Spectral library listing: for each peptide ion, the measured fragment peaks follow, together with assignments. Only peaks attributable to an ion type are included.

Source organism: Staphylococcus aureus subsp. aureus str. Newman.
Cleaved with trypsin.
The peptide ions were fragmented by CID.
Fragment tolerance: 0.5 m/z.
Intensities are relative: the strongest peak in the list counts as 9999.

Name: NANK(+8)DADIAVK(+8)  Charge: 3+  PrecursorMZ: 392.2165
BEGIN PEAKS
186.12[837] b2
325.29[2648] y3
369.66[6276] b7^2
370.29[3913] y7^2
438.39[2109] y4 or y8^2
495.25[9999] y9^2
530.88[2382] y10^2
553.43[1696] y5
END PEAKS
Certainty: 98%